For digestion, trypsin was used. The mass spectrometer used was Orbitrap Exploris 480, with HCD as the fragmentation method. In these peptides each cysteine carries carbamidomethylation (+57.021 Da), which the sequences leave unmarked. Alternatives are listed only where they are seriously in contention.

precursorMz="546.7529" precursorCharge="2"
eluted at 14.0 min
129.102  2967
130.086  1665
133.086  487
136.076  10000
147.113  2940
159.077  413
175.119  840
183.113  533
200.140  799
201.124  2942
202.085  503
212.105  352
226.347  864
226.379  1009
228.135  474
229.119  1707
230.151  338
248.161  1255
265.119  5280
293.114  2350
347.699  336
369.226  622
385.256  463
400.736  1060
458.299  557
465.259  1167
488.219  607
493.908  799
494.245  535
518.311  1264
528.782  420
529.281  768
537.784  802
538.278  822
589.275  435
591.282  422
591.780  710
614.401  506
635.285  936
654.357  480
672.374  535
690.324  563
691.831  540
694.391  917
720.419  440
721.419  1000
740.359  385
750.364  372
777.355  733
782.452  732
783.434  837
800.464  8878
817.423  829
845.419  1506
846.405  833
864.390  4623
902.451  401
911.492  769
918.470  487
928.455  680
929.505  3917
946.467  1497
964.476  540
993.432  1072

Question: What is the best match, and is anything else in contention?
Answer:
* VESSTSSHMK (0.99)

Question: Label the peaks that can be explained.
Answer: 864.390: y8; 129.102: y1-H2O; 201.124: a2; 147.113: y1; 229.119: b2; 130.086: y1-NH3; 993.432: y9; 777.355: y7; 488.219: y9-H2O++; 690.324: y6; 589.275: y5

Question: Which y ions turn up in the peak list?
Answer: y1, y5, y6, y7, y8 and y9.